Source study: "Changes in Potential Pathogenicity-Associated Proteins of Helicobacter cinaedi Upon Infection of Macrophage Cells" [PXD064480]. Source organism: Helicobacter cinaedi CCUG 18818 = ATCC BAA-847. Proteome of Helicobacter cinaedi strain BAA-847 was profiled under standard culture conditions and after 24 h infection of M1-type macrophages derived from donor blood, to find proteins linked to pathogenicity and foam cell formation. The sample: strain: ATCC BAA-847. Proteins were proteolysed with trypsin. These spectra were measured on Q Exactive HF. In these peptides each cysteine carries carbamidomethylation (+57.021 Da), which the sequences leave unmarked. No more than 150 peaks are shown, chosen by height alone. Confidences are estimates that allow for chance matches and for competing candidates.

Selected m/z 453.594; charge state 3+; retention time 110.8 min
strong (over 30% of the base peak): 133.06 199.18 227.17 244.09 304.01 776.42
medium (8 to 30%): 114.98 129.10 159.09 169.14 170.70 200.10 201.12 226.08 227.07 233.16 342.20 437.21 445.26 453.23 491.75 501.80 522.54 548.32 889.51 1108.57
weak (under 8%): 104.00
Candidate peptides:
* DQLLIDLWSKK (firm, 99%)
PTMs: none | Elemental formula: C63H103N15O18 | Bond coverage: 5 of 10 | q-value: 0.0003 | Neutral mass: 1357.760 Da
Peak identities: y1-H2O+ = 129.10, imm W = 159.09, b2-H2O+ = 226.08, b2-NH3+ = 227.07, b2+ = 244.09, internal-LID = 342.20, y7++ = 445.26, y8++ = 501.80, y4+ = 548.32, y6+ = 776.42, y7+ = 889.51